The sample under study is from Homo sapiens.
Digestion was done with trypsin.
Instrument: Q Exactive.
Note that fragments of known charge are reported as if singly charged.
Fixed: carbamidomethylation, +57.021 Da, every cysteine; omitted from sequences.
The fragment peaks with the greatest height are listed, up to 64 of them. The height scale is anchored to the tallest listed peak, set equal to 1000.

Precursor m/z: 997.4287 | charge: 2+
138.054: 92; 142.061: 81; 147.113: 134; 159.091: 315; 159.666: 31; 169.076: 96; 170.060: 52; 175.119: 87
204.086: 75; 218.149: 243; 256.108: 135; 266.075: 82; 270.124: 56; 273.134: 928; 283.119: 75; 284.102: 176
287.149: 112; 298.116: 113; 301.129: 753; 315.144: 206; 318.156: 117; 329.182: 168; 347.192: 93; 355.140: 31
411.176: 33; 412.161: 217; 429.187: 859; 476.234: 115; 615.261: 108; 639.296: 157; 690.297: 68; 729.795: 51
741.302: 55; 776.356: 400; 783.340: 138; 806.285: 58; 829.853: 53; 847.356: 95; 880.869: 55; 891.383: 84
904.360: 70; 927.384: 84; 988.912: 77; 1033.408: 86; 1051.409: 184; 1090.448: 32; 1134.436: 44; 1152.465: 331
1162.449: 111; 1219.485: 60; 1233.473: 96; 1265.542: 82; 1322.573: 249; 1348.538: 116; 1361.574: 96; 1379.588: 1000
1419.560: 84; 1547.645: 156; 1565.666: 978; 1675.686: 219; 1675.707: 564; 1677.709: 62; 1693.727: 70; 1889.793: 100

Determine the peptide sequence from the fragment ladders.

The precursor ion at m/z 997.4287 carries charge 2+, so its neutral mass is 1992.843 Da.

y ladder from the C-terminus, baseline water + proton = 19.018:
y1 147.113: +128.095 = K
y2 218.149: +71.036 = A
y3 347.192: +129.043 = E
y4 476.234: +129.042 = E
y5 639.296: +163.062 = Y
y6 776.356: +137.060 = H
y7 891.383: +115.027 = D
y8 1051.409: +160.026 = C(+57.02)
y9 1152.465: +101.056 = T
y10 1265.542: +113.077 = L/I
y11 1322.573: +57.031 = G
y12 1379.588: +57.015 = G
y13 1565.666: +186.078 = W
y14 1693.727: +128.061 = Q
Gap between the last y ion and the whole peptide (MH+): 300.12 = a mass that would fit H + Y, or N + W

The b-ion series, read from the N-terminus, with a start of 1.007 (one proton):
b2 301.129: +300.122 = a mass that would fit H + Y, or N + W
b3 429.187: +128.058 = Q
b4 615.261: +186.074 = W

Sequence with mass gaps: {300.122}QWGGLTCDHYEEAK. Each L may be isoleucine.

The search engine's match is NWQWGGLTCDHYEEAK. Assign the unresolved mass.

300.122 = NW (calculated 300.122)
Calculated mass 1992.842 Da; observed 1992.843 Da.

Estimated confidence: confident, 99%
Assignments: y1 (147.11), y2 (218.15), y3 (347.19), y4 (476.23), y5 (639.30), y6 (776.36), y7 (891.38), y8 (1051.41), y9 (1152.47), y10 (1265.54), y11 (1322.57), y12 (1379.59), y12(2+) (690.30), y13 (1565.67), y13(2+) (783.34), y14 (1693.73), b2 (301.13), b3 (429.19), b4 (615.26), y3-H2O (329.18), y8-H2O (1033.41), y12-H2O (1361.57), y13-H2O (1547.65), y14-H2O (1675.71), b2-H2O (283.12), b2-NH3 (284.10), b3-H2O (411.18), b3-NH3 (412.16), a2 (273.13), parent-NH3(2+) (988.91), int(WQ-CO) (287.15), int(WQ) (315.14), immonium W (159.09)